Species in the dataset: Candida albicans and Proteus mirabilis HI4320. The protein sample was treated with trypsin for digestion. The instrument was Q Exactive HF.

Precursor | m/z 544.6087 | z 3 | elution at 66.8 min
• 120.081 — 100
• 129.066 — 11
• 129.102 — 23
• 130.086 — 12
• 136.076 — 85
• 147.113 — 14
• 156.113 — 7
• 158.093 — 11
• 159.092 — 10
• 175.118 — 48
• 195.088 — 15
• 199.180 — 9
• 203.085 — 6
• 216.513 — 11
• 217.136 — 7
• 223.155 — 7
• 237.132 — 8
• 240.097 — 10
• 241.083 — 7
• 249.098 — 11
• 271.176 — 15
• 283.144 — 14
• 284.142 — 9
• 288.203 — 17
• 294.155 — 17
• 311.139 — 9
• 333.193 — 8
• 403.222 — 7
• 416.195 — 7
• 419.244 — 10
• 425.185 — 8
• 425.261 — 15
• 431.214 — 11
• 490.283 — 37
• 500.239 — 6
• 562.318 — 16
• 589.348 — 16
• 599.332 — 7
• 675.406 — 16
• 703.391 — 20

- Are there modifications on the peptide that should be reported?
  No reportable modification.

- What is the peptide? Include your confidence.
  GHVHSTYFNVAMLR 99%

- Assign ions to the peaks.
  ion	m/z
imm. F	120.081
imm. Y	136.076
y1-NH3	158.093
y1	175.118
b2	195.088
int AM	203.085
y4-NH3 2+	237.132
y2-NH3	271.176
int YF-CO	283.144
y2	288.203
b3	294.155
int YF	311.139
a4	403.222
int NVAM	416.195
y3	419.244
int YFN	425.185
b4	431.214
y4	490.283
b5-H2O	500.239
y5	589.348
y6	703.391

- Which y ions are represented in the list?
  y1, y2, y3, y4, y5 and y6.

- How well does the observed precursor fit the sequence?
  Error in ppm: +0.3 (calculated m/z 544.6086).

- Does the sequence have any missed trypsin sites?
  None.